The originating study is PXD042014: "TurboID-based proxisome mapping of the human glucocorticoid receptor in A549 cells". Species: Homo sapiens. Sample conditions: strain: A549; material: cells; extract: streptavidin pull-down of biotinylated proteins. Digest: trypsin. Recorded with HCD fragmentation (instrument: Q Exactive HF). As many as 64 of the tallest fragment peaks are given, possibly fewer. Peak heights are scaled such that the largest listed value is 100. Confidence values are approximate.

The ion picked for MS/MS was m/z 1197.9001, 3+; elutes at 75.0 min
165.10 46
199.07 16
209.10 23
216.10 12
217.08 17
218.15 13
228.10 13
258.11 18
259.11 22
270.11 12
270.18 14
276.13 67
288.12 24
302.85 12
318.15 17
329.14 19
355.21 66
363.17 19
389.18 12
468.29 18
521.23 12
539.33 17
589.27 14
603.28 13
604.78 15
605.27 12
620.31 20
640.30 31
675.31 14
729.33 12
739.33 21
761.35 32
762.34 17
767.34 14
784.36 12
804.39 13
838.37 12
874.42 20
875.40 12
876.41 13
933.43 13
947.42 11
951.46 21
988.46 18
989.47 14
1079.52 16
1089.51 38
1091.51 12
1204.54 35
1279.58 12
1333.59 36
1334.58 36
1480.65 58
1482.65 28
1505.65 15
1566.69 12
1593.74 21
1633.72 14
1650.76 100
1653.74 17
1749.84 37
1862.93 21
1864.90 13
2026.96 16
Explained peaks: 218.15 -> y2, 355.21 -> y3, 468.29 -> y4, 539.33 -> y5, 761.35 -> y6, 874.42 -> y7, 988.46 -> y8, 1089.51 -> y9, 1204.54 -> y10, 1333.59 -> y11, 1480.65 -> y12, 1593.74 -> y13, 1650.76 -> y14, 1749.84 -> y15, 1862.93 -> y16, 276.13 -> b2, 363.17 -> b3, 521.23 -> b5, 620.31 -> b6, 1566.69 -> b15, 1633.72 -> y14-NH3, 259.11 -> b2-NH3, 603.28 -> b6-NH3, 199.07 -> internal DT-H2O, 209.10 -> internal HA, 216.10 -> internal QS, 217.08 -> internal DT, 258.11 -> internal QE, 270.18 -> internal LVG, 329.14 -> internal QEA, 389.18 -> internal SAVM
Matches:
* FQSSAVMALQEACEAYLVGLFEDTNLC(cys)AIHAK (90%)
Mods: cysteinylation on C27
Calculated monoisotopic mass: 3590.6554 Da
Error: +6.4 ppm
Bonds covered: 20 of 31
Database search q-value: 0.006
Observed mass: 3590.678 Da
Residues whose order the peaks leave open: F1-Q2, S4-A5, M7-A15, A31-K32